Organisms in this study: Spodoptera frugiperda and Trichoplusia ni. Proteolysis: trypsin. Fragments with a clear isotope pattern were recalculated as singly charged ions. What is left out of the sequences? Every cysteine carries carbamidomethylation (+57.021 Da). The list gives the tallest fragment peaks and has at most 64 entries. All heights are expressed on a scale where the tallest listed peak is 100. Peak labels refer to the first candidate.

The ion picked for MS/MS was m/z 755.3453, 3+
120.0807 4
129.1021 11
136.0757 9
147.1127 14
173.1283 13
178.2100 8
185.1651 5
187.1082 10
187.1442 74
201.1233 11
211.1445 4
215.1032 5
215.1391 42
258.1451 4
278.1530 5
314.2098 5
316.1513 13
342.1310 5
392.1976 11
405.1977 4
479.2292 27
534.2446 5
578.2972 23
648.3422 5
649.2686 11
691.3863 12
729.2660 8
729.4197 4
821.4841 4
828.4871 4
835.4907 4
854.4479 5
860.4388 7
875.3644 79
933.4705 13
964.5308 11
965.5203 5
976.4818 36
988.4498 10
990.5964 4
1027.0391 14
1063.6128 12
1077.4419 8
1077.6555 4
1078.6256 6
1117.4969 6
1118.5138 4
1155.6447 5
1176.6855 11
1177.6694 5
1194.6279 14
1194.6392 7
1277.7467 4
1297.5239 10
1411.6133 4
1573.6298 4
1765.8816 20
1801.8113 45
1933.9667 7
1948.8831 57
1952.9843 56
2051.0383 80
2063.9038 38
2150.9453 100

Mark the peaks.
imm. F 120.0807; y1-H2O 129.1021; imm. Y 136.0757; y1 147.1127; a2 173.1283; b2 201.1233; y2 278.1530; b3 316.1513; y4 392.1976; y5 479.2292; y6 578.2972; y7 691.3863; y8 854.4479; b13 1573.6298; y16 1801.8113; y17 1948.8831; y18 2063.9038; y19 2150.9453

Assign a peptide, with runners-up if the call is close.
ISDFGMSREEEEYIVSGGMK
Confidence: 99%

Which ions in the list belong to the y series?
y1, y2, y4, y5, y6, y7, y8, y16, y17, y18 and y19.